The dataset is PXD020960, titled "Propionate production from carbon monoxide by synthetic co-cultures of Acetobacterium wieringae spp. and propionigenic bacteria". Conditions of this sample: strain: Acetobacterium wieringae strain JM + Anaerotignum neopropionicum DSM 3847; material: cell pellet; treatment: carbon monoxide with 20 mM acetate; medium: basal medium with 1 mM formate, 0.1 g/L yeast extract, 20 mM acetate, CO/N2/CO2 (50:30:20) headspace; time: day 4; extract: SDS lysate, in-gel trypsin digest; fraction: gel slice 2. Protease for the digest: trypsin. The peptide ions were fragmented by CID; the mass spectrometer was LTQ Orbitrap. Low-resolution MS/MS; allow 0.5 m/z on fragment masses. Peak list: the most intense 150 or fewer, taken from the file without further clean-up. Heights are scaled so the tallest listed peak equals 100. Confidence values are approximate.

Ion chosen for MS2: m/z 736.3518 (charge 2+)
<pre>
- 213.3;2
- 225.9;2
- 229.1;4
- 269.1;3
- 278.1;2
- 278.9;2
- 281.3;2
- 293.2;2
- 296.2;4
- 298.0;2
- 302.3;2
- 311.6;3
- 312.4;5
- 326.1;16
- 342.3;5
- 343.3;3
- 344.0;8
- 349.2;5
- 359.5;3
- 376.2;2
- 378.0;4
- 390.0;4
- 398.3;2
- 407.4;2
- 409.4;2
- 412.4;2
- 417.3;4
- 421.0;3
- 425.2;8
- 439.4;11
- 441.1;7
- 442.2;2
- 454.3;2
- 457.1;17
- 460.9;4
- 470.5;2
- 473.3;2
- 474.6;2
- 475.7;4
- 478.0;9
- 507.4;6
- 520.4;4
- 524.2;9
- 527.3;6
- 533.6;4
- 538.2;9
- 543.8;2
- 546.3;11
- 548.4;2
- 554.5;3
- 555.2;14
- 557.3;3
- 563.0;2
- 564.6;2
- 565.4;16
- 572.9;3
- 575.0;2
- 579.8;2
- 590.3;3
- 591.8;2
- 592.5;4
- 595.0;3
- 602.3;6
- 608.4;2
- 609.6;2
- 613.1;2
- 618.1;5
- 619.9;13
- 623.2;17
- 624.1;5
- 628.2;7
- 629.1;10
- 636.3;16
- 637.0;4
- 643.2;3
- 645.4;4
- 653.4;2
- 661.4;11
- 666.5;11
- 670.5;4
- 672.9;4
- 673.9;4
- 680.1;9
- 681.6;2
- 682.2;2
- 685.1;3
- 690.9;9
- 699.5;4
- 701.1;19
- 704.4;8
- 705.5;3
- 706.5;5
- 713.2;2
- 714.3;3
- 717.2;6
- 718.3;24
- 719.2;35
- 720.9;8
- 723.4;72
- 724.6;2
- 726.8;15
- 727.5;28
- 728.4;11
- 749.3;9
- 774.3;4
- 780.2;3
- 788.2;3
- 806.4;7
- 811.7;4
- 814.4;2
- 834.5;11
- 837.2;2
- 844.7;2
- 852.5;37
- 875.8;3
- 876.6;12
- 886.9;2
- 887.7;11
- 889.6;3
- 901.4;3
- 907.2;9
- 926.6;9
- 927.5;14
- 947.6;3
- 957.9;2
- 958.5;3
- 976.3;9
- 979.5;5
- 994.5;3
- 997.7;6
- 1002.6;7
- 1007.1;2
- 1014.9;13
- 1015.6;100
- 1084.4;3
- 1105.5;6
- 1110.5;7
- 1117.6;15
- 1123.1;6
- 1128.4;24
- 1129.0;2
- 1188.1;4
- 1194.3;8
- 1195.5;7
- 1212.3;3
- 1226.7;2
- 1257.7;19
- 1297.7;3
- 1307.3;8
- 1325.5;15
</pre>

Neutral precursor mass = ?
Multiplying (m/z − 1.00728) by 2 gives a neutral mass of 1470.689 Da.

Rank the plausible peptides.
{"ITEIYEGTSEAMK": "99%"}

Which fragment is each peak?
326.1 b3-18
349.2 y3
439.4 b4-18
457.1 b4
565.4 y5
602.3 b5-18
666.5 y6
680.1 y12(2+)
723.4 y7
727.5 parent-18(2+)
749.3 b6
806.4 b7
834.5 y8-18
852.5 y8
994.5 b9
1015.6 y9
1105.5 b10-18
1110.5 y10-18
1128.4 y10
1257.7 y11
1325.5 b12

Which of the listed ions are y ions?
y3, y5, y6, y7, y8, y9, y10, y11 and y12.

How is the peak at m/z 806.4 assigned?
m/z 806.4 is labelled b7, which refers to the first 7 residues (ITEIYEG), charge 1+.

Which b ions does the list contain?
b4, b6, b7, b9 and b12.